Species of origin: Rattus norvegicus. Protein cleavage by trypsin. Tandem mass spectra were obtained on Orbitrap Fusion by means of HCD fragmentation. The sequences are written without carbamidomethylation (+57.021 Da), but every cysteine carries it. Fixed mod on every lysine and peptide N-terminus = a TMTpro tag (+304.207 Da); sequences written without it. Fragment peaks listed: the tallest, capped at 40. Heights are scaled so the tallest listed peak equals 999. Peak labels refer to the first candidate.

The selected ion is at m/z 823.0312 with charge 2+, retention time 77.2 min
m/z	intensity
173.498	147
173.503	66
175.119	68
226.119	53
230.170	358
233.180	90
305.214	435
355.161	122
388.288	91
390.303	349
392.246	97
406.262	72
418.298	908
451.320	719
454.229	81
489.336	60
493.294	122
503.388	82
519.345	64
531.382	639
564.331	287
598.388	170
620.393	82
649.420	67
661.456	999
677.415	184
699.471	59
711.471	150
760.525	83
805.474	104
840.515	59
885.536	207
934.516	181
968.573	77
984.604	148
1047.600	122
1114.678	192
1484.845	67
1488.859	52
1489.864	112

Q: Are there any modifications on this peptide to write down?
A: No, none to report.

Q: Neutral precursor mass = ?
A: Neutral mass = 2 × (m/z − 1.00728) = 1644.048 Da.

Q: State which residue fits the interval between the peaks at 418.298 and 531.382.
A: Spacing 113.084 -> leucine or isoleucine (L/I), residue mass 113.084.

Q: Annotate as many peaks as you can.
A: 226.119 (int PAG), 305.214 (tag ion), 355.161 (int PAGE), 390.303 (a(1)), 418.298 (b(1)), 451.320 (y(1)), 454.229 (int PAGEV), 503.388 (a(2)), 531.382 (b(2)), 661.456 (y(3)), 699.471 (b(4)), 760.525 (y(4)), 885.536 (b(6)), 984.604 (b(7)), 1114.678 (y(8))

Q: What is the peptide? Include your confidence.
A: ILPAGEVPLK (prob. 99%)